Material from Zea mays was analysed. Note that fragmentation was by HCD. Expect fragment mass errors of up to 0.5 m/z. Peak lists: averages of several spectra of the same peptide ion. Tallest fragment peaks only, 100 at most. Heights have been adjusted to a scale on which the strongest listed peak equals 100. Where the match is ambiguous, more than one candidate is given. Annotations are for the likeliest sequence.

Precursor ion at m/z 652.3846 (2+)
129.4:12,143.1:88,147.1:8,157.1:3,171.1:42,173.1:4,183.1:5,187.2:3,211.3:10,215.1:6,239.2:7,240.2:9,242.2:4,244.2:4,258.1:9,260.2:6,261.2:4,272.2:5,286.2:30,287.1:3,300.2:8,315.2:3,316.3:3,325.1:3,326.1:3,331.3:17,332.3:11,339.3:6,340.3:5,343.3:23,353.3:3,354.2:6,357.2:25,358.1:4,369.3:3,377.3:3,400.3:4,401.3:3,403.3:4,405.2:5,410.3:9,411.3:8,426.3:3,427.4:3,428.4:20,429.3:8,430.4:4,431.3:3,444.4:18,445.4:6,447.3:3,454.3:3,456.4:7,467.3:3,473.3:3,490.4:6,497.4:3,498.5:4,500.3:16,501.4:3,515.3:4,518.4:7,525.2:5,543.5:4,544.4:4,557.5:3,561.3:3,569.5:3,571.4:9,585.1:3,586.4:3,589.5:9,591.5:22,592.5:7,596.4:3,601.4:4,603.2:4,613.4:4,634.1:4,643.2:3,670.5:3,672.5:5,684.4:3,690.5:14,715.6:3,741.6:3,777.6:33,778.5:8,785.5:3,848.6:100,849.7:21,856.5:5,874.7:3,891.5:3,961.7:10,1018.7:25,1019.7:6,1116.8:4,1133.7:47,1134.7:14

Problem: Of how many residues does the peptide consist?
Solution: A total of 13 residues.

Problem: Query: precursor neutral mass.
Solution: 1302.755 Da, which is the difference m/z − 1.00728 multiplied by 2.

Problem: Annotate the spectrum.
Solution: 147.1 = y1 +K; 331.3 = y3 +AL; 444.4 = y4 +L; 591.5 = y5 +F; 690.5 = y6 +V; 777.6 = y7 +S; 848.6 = y8 +A; 961.7 = y9 +I; 1018.7 = y10 +G; 1133.7 = y11 +D; 171.1 = b2 +AV; 286.2 = b3 +D; 343.3 = b4 +G; 456.4 = b5 +I; 427.4 = y4-NH3; 596.4 = b7-H2O; 143.1 = a2; 258.1 = a3; 315.2 = a4; 428.4 = a5; 586.4 = a7; 445.4 = y4+i; 592.5 = y5+i; 778.5 = y7+i; 849.7 = y8+i; 1019.7 = y10+i; 1134.7 = y11+i

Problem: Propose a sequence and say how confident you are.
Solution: AVDGIASVFLALK
P(correct): 0.99